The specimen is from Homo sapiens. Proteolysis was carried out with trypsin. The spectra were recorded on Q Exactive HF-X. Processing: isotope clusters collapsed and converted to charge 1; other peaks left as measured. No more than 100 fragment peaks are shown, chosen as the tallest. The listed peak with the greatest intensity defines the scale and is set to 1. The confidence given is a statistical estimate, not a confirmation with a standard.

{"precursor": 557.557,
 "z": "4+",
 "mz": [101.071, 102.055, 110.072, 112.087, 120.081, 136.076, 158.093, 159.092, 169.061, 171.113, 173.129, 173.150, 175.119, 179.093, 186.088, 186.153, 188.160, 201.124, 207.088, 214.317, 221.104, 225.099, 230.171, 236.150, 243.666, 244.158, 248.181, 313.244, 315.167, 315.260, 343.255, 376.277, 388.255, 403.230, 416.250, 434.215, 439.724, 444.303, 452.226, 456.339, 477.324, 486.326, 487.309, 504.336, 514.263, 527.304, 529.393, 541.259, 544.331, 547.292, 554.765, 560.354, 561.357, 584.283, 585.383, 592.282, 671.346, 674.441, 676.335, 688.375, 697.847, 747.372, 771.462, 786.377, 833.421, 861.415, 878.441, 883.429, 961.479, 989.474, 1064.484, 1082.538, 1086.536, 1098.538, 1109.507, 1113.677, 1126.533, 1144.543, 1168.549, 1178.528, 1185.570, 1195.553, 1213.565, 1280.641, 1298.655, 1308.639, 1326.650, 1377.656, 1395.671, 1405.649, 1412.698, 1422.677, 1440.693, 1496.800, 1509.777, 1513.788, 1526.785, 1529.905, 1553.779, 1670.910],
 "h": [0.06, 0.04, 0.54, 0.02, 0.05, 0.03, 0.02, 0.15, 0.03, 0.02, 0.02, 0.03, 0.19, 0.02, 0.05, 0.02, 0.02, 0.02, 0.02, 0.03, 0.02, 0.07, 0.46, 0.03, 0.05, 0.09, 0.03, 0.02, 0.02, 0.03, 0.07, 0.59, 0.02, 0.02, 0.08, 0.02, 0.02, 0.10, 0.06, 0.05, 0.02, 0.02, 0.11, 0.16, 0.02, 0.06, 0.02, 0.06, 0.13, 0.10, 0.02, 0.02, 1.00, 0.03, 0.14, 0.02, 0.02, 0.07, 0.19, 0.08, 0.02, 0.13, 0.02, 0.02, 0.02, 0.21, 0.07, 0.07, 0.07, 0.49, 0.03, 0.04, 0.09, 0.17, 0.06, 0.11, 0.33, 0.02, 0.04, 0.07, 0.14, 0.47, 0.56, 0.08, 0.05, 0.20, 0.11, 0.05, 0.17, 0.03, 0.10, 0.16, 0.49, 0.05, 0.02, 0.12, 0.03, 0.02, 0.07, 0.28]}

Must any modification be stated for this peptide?
Yes, specifically a TMT 6/10/11-plex tag on the N-terminus and a TMT 6/10/11-plex tag on K15.

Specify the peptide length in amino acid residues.
15 residues.

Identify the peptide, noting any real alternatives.
[+229.1629]-WMEANQHSLNILGQK[+229.1629]
Match probability: 99%

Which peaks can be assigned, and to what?
561.36 [y3], 376.28 [y1], 1213.57 [b8], 110.07 [Imm-H], 1440.69 [b10], 989.47 [b6], 1195.55 [b8-H2O], 230.17 [whole tag], 1126.53 [b7], 861.42 [b5], 1308.64 [b9-H2O], 676.34 [b3], 1098.54 [a7], 504.34 [y2], 1422.68 [b10-H2O], 159.09 [Imm-W], 1185.57 [a8], 544.33 [y3-NH3], 747.37 [b4], 1326.65 [b9], 487.31 [y2-NH3], 547.29 [b2], 1412.70 [a10], 244.16 [y2-NH3++], 416.25 [b1], 674.44 [y4], 225.10 [HS internal], 961.48 [a6], 1553.78 [b11], 101.07 [Imm-Q], 452.23 [HSLN internal], 1109.51 [b7-NH3], 1298.66 [a9], 186.09 [AN internal], 102.06 [Imm-E], 388.26 [a1], 201.12 [SL internal], 207.09 [HS-H2O internal], 315.17 [SLN internal], 173.13 [SL-CO internal], 554.77 [b7-H2O++], 171.11 [LG internal], 833.42 [a5], 486.33 [y2-H2O], 158.09 [AN-CO internal]

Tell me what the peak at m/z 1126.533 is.
Identity of m/z 1126.533: b7 - the first 7 residues (WMEANQH), charge 1+.